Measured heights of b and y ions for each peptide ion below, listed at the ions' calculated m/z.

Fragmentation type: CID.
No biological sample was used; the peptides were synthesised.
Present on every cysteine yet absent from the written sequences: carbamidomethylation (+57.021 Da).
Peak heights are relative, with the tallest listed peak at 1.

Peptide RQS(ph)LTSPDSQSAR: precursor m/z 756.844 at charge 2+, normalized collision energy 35
<peaks>
1338.57:0.020 b12
1228.52:0.090 y11
1180.50:0.010 b10
1061.52:0.220 y10
965.41:0.270 b8
948.44:0.310 y9
850.38:0.020 b7
847.39:0.310 y8
760.36:0.010 y7
678.79:0.030 y12²⁺
666.30:0.040 b5
663.31:0.020 y6
565.25:0.020 b4
548.28:1.000 y5
531.26:0.030 y10²⁺
461.25:0.030 y4
333.19:0.030 y3
285.17:0.100 b2
</peaks>

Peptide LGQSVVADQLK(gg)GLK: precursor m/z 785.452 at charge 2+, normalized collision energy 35
<peaks>
1423.79:0.170 b13
1310.71:0.020 b12
1271.73:0.100 y11
1253.68:0.250 b11
1184.70:0.100 y10
1085.63:1.000 y9
1011.55:0.060 b10
986.56:0.690 y8
915.53:0.400 y7
898.46:0.050 b9
800.50:0.150 y6
770.40:0.130 b8
728.91:0.310 y13²⁺
712.40:0.040 b13²⁺
700.40:0.070 y12²⁺
672.44:0.130 y5
655.38:0.090 b7
636.37:0.050 y11²⁺
627.35:0.030 b11²⁺
592.85:0.020 y10²⁺
584.34:0.090 b6
559.36:0.200 y4
543.32:0.020 y9²⁺
493.79:0.020 y8²⁺
485.27:0.070 b5
458.27:0.020 y7²⁺
386.20:0.030 b4
317.22:0.160 y3
299.17:0.080 b3
260.20:0.010 y2
</peaks>

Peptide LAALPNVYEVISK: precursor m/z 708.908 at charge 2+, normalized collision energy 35
<peaks>
1232.69:0.060 y11
1183.67:0.020 b11
1161.65:0.050 y10
1070.59:0.020 b10
1048.57:1.000 y9
951.51:0.010 y8
738.40:0.050 y6
679.41:0.020 b7
652.37:0.020 y12²⁺
616.85:0.030 y11²⁺
581.33:0.060 y10²⁺
524.79:0.090 y9²⁺
446.30:0.010 y4
369.71:0.020 y6²⁺
369.25:0.130 b4
347.23:0.010 y3
256.17:0.130 b3
</peaks>

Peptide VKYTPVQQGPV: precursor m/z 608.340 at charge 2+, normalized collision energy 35
<peaks>
1001.54:0.130 b9
988.51:0.160 y9
944.52:0.150 b8
825.45:0.080 y8
816.46:0.170 b7
724.40:1.000 y7
688.40:0.240 b6
627.35:0.020 y6
589.33:0.090 b5
558.81:0.110 y10²⁺
549.80:0.150 b10²⁺
528.28:0.210 y5
501.27:0.030 b9²⁺
492.28:0.540 b4
472.76:0.010 b8²⁺
400.22:0.070 y4
391.23:0.040 b3
272.16:0.070 y3
228.17:0.040 b2
215.14:0.090 y2
</peaks>

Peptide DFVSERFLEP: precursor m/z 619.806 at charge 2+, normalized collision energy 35
<peaks>
1123.54:1.000 b9
994.50:0.410 b8
976.51:0.030 y8
881.42:0.030 b7
877.44:0.090 y7
790.41:0.010 y6
734.35:0.020 b6
661.37:0.010 y5
562.29:0.540 y9²⁺
505.27:0.030 y4
497.75:0.040 b8²⁺
488.76:0.040 y8²⁺
449.20:0.010 b4
362.17:0.040 b3
263.10:0.040 b2
245.11:0.060 y2
</peaks>

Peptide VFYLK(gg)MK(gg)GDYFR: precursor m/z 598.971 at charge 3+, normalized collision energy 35
<peaks>
1030.48:0.030 y7
899.44:0.020 y6
896.47:0.040 b6
848.42:0.120 y11²⁺
810.90:0.010 b11²⁺
774.89:1.000 y10²⁺
765.43:0.100 b5
737.36:0.010 b10²⁺
693.35:0.290 y9²⁺
657.30:0.460 y5
655.83:0.020 b9²⁺
636.81:0.520 y8²⁺
569.81:0.490 b7²⁺
523.29:0.050 b4
515.74:0.310 y7²⁺
485.25:0.100 y3
450.22:0.130 y6²⁺
410.21:0.120 b3
322.19:0.020 y2
247.14:0.180 b2
243.13:0.060 y3²⁺
</peaks>

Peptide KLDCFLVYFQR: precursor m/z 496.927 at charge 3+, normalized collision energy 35
<peaks>
1039.53:0.030 b8
876.46:0.350 b7
825.46:0.020 y6
777.40:0.430 b6
712.38:0.310 y5
664.31:0.180 b5
657.83:0.050 b10²⁺
613.31:1.000 y4
593.80:0.100 b9²⁺
520.27:0.190 b8²⁺
517.24:0.030 b4
450.25:0.510 y3
438.74:0.840 b7²⁺
413.23:0.030 y6²⁺
389.20:0.380 b6²⁺
357.21:0.280 b3
332.66:0.030 b5²⁺
307.16:0.610 y4²⁺
303.18:0.130 y2
225.63:0.020 y3²⁺
175.12:0.020 y1
</peaks>

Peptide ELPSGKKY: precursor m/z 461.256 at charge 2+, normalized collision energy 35
<peaks>
740.43:0.067 b7
679.38:0.867 y6
582.32:0.067 y5
495.29:0.033 y4
396.73:0.200 y7²⁺
370.72:0.067 b7²⁺
340.19:1.000 b3
310.18:0.033 y2
243.13:0.167 b2
182.08:0.067 y1
</peaks>

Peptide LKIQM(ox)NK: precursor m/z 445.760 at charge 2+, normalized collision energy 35
<peaks>
777.43:0.020 y6
744.41:0.070 b6
649.33:1.000 y5
630.36:0.020 b5
536.25:0.170 y4
483.33:0.030 b4
408.19:0.080 y3
389.22:0.450 y6²⁺
372.71:0.040 b6²⁺
355.27:0.110 b3
325.17:0.010 y5²⁺
315.69:0.020 b5²⁺
261.16:0.020 y2
242.19:0.240 b2
147.11:0.030 y1
</peaks>